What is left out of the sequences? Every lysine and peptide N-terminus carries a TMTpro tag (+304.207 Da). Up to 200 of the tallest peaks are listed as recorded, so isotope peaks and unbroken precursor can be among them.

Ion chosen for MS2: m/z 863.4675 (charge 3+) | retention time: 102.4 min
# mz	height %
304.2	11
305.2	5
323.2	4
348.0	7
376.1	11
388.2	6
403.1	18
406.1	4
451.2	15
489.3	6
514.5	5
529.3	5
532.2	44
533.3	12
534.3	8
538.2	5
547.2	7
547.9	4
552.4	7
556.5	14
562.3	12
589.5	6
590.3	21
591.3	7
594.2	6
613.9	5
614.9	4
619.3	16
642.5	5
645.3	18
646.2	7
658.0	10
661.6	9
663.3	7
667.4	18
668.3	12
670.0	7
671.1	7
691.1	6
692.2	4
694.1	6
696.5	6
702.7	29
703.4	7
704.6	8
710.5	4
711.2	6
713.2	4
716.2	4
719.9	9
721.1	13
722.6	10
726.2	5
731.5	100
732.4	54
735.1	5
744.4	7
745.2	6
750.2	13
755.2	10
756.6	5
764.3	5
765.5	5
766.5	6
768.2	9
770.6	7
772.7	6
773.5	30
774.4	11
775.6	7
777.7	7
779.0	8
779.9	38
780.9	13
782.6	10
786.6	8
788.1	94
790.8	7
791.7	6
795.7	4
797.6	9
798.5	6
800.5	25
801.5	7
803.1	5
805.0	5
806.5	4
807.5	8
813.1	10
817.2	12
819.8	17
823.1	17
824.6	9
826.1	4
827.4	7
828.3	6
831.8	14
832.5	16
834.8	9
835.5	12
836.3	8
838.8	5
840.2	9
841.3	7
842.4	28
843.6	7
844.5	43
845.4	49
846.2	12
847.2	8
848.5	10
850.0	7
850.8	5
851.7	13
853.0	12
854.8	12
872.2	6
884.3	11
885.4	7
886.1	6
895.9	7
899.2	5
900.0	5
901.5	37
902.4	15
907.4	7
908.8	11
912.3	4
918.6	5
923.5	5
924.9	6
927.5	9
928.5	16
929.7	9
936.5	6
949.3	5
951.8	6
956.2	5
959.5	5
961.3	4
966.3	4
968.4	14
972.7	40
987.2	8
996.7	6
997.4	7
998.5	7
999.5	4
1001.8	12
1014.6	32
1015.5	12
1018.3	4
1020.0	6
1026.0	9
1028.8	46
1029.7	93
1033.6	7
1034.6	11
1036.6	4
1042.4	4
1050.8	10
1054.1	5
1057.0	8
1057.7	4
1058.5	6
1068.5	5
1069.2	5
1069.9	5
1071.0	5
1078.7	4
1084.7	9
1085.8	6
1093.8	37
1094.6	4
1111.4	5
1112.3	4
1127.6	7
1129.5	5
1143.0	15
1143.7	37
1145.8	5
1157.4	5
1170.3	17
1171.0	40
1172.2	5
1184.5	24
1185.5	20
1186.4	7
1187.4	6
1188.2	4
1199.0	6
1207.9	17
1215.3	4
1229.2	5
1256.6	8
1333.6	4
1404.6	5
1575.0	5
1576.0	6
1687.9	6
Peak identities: 304.2 [y2]; 376.1 [b1]; 403.1 [y3]; 451.2 [y7++]; 489.3 [b2]; 532.2 [y4]; 533.3 [y4 M+1]; 562.3 [a3]; 590.3 [b3]; 591.3 [b3 M+1]; 645.3 [y5]; 646.2 [y5 M+1]; 722.6 [b11-H2O++]; 731.5 [b11++]; 773.5 [y6]; 774.4 [y6 M+1]; 779.0 [b12-H2O++]; 788.1 [b12++]; 800.5 [b5]; 801.5 [b5 M+1]; 835.5 [b13-H2O++]; 844.5 [b13++]; 884.3 [y7-NH3]; 885.4 [y7-NH3 M+1]; 901.5 [y7]; 902.4 [y7 M+1]; 908.8 [b14++]; 928.5 [b6]; 972.7 [b15++]; 1014.6 [y8]; 1015.5 [y8 M+1]; 1028.8 [b16++]; 1050.8 [y18++]; 1057.7 [b7]; 1084.7 [b17-H2O++]; 1093.8 [b17++]; 1127.6 [y9]; 1143.0 [b18++]; 1184.5 [y10]; 1185.5 [y10 M+1]; 1207.9 [b19++]; 1333.6 [b9]; 1575.0 [b12]; 1576.0 [b12 M+1]; 1687.9 [b13]
Interpretation: ALTPLQEEM[+15.9949]AGLLQQIEVER
ID confidence: high, 99%
Next best: none close
Mods: oxidation on M9; Chemical formula: C106[13C]7H191N27[15N]2O37S; Calculated monoisotopic mass: 2587.3852 Da; Mass error: -1.7 ppm; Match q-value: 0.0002; Observed mass: 2587.381 Da; Residues the ladder does not order: P4-L5, E8-M9

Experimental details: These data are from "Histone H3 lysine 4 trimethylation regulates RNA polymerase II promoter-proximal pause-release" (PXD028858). Sample from Mus musculus. Experimental condition: strain: E14 embryonic stem cells, DPY30-mAID; material: cells; extract: immunoprecipitate; mixed conditions: vehicle (DMSO) 0 h and auxin 8 h; anti-RNA polymerase II and IgG control pull-downs. Proteolytic enzyme: trypsin. Acquired on Orbitrap Fusion Lumos with CID. Low-resolution MS/MS; allow 0.5 m/z on fragment masses.